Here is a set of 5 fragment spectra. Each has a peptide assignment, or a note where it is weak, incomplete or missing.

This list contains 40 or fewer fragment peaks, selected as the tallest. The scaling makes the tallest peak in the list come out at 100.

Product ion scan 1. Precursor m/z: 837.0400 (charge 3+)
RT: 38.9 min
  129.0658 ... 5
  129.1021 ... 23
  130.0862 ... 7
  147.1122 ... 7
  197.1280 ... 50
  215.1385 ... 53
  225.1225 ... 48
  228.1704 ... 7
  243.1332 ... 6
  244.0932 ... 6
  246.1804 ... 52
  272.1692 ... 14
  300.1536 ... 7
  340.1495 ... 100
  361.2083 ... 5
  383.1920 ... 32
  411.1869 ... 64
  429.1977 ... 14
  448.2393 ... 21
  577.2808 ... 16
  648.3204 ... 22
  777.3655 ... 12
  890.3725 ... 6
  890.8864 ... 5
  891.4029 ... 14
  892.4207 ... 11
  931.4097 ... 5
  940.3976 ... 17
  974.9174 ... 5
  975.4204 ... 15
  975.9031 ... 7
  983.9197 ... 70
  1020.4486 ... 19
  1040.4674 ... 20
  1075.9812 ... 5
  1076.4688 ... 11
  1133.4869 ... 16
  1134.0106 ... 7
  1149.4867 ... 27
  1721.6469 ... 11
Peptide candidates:
* ELDAISTNEEEKEENEAESDVK with an M+1 precursor (90%)
Monoisotopic mass: 2507.1035 Da
Matched intensity: 81%
Protein's organism: Homo sapiens
Ions assigned: y1-H2O+ (129.1021) | y1-NH3+ (130.0862) | y1+ (147.1122) | a2+ (215.1385) | b2-H2O+ (225.1225) | y2-H2O+ (228.1704) | b2+ (243.1332) | internal-NE (244.0932) | y2+ (246.1804) | internal-LDA (300.1536) | b3-H2O+ (340.1495) | y3+ (361.2083) | b4-H2O+ (411.1869) | b4+ (429.1977) | y4+ (448.2393) | y5+ (577.2808) | y6+ (648.3204) | y7+ (777.3655) | y8+ (891.4029) | y16++ (940.3976) | y17-H2O++ (974.9174) | y17-H2O++ iso1 (975.4204) | y17++ (983.9197) | y9+ (1020.4486) | y18++ (1040.4674) | y19++ (1075.9812) | y20++ (1133.4869) | y10+ (1149.4867)

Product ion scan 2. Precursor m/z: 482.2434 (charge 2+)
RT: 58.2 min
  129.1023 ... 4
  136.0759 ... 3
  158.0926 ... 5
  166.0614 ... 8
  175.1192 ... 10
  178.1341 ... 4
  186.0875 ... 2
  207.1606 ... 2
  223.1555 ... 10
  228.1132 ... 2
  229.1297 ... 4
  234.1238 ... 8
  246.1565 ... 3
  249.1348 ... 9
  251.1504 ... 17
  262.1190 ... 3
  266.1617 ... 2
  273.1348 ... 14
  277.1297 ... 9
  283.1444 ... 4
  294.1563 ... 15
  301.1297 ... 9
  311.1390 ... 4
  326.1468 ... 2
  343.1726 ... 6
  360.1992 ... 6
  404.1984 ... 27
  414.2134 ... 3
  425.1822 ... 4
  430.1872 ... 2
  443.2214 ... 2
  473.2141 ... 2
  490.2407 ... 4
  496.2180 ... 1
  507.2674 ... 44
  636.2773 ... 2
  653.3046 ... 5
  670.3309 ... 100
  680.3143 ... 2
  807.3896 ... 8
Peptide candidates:
* (+43.01)-LHYFNAR (99%)
Monoisotopic mass: 962.4722 Da
Error: -0.0 ppm
Matched intensity: 80%
Protein's organism: Homo sapiens
Ions assigned: a1+ (129.1023) | imm. Y (136.0759) | y1-NH3+ (158.0926) | y1+ (175.1192) | internal-NA (186.0875) | y2-NH3+ (229.1297) | internal-FN-CO (234.1238) | y2+ (246.1565) | internal-FN (262.1190) | a2+ (266.1617) | internal-HY-CO (273.1348) | internal-YF-CO (283.1444) | b2+ (294.1563) | internal-HY (301.1297) | internal-YF (311.1390) | y3-NH3+ (343.1726) | y3+ (360.1992) | y6++ (404.1984) | internal-YFN (425.1822) | y4-NH3+ (490.2407) | internal-YFNA (496.2180) | y4+ (507.2674) | y5-NH3+ (653.3046) | y5+ (670.3309) | y6+ (807.3896)

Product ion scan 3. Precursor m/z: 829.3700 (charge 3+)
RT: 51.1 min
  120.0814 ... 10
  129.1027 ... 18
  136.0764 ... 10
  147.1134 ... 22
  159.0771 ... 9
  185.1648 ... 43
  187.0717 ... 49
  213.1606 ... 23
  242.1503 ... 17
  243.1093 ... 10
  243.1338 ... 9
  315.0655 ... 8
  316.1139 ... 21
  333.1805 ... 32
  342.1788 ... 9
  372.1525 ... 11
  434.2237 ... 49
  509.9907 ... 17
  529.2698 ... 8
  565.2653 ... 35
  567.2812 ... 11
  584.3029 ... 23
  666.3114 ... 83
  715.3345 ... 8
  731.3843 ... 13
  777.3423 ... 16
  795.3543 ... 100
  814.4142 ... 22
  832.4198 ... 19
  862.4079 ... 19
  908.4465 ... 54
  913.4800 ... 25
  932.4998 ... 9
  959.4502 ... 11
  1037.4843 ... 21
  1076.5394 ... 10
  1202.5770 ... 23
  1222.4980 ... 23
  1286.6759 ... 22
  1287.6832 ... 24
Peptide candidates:
* (+43.01)-VIQNEFTVGEEC(+57.02)ELETMTGEK (90%)
Monoisotopic mass: 2485.0989 Da
Error: -4.3 ppm
Matched intensity: 60%
Protein's organism: Homo sapiens
Ions assigned: imm. F (120.0814) | y1-H2O+ (129.1027) | y1+ (147.1134) | internal-TG (159.0771) | internal-GE (187.0717) | internal-IQ (242.1503) | internal-QN (243.1093) | internal-EL (243.1338) | internal-GEE (316.1139) | y3+ (333.1805) | internal-QNE (372.1525) | y4+ (434.2237) | y5+ (565.2653) | y6+ (666.3114) | y7-H2O+ (777.3423) | y7+ (795.3543) | y8+ (908.4465) | y9+ (1037.4843)

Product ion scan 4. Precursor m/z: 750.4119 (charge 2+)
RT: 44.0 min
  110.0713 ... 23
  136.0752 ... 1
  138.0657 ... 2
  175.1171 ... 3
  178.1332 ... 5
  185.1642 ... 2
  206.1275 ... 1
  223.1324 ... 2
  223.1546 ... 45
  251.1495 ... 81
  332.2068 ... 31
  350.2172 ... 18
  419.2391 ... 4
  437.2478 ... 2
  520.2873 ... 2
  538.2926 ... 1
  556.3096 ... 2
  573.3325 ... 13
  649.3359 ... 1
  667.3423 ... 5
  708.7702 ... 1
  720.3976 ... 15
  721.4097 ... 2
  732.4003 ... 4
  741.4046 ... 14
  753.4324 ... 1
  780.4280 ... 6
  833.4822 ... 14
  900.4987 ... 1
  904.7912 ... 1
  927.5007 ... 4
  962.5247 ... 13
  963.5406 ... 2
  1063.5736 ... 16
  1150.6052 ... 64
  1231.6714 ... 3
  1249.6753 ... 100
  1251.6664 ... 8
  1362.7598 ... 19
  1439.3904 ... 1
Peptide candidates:
* HLVSTEIFPTLSR (99%)
Monoisotopic mass: 1498.8144 Da
Error: -3.4 ppm
Matched intensity: 94%
Protein's organism: Homo sapiens
Ions assigned: imm. H (110.0713) | y1+ (175.1171) | a2+ (223.1546) | b2+ (251.1495) | b3-H2O+ (332.2068) | b3+ (350.2172) | b4-H2O+ (419.2391) | b4+ (437.2478) | b5-H2O+ (520.2873) | b5+ (538.2926) | y5-NH3+ (556.3096) | y5+ (573.3325) | b6-H2O+ (649.3359) | b6+ (667.3423) | y6+ (720.3976) | precursor-H2O++ (741.4046) | b7+ (780.4280) | y7+ (833.4822) | b8+ (927.5007) | y8+ (962.5247) | y9+ (1063.5736) | y10+ (1150.6052) | y11-H2O+ (1231.6714) | y11+ (1249.6753) | y12+ (1362.7598)

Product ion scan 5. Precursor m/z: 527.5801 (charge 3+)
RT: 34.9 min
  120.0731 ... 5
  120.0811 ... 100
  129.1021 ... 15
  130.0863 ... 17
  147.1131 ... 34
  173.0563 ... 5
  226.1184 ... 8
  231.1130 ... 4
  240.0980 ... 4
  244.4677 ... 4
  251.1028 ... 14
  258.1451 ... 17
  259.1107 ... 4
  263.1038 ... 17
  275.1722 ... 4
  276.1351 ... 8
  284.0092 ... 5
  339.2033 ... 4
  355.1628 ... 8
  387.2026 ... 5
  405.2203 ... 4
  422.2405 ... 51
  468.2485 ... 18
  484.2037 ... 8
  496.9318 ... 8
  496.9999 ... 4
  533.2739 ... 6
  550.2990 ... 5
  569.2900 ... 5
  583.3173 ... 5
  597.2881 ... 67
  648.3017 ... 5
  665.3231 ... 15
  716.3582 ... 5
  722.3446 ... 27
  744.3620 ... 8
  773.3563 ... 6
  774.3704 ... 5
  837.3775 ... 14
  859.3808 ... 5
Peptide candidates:
* IPQEEFDGN(+0.98)QFQK (45%)
* LPQEEFDGN(+0.98)QFQK (45%)
The sequence fits with Ile and with Leu.
Ions assigned, assuming the first: imm. F (120.0811) | y1-H2O+ (129.1021) | y1-NH3+ (130.0863) | y1+ (147.1131) | internal-DG (173.0563) | internal-PQ (226.1184) | y2-NH3+ (258.1451) | internal-FD (263.1038) | y2+ (275.1722) | internal-QF (276.1351) | b3+ (339.2033) | internal-PQE (355.1628) | y3-NH3+ (405.2203) | y3+ (422.2405) | b4+ (468.2485) | internal-PQEE (484.2037) | y4-NH3+ (533.2739) | y4+ (550.2990) | a5+ (569.2900) | b5+ (597.2881) | y5-NH3+ (648.3017) | y5+ (665.3231) | a6+ (716.3582) | y6+ (722.3446) | b6+ (744.3620) | y7+ (837.3775) | b7+ (859.3808)

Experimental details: Sample organism: Homo sapiens. The digestion used trypsin. For these spectra the fragmentation method was HCD.